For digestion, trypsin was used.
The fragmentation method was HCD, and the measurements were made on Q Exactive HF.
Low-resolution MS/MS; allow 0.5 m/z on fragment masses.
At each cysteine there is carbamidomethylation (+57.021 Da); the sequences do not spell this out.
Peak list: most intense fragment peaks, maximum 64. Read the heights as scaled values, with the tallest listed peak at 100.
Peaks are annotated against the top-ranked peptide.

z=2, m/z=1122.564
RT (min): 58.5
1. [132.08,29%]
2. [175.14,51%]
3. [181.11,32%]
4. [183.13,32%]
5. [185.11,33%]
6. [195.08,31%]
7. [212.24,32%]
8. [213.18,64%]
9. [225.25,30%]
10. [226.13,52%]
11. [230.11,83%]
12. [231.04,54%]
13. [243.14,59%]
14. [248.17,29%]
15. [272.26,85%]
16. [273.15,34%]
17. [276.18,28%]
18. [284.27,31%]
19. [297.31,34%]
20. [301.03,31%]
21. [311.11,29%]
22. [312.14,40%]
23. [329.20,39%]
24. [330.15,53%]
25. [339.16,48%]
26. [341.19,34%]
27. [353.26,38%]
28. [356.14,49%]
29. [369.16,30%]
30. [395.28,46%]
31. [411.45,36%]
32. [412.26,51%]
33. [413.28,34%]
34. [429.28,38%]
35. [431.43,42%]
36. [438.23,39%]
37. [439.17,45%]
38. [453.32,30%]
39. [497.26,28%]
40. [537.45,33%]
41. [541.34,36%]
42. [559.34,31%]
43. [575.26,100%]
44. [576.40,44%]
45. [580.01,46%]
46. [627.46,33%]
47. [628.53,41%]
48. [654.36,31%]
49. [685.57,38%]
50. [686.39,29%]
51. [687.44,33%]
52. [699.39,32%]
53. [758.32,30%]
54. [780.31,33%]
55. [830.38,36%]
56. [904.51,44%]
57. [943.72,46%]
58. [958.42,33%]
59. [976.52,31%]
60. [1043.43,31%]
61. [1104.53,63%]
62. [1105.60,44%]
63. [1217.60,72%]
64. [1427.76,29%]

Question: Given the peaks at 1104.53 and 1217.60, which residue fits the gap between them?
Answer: Measured gap 113.07 versus residue mass 113.08: a match to leucine or isoleucine (L/I).

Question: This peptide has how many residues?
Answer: It has 19 residues.

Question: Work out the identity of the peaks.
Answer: y3 at 438.23; y4 at 575.26; y7 at 904.51; y9 at 1104.53; y10 at 1217.60; b3 at 330.15; b5 at 559.34; y12-NH3 at 1427.76; b3-H2O at 312.14; b6-H2O at 654.36; y4 iso1 at 576.40; y9 iso1 at 1105.60

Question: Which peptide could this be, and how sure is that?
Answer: ETVTQLQNIIEANSQHYQK (near certain)

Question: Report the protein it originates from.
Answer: GRIP and coiled-coil domain-containing protein 2 (GCC2, Q8IWJ2), residues 214 to 232.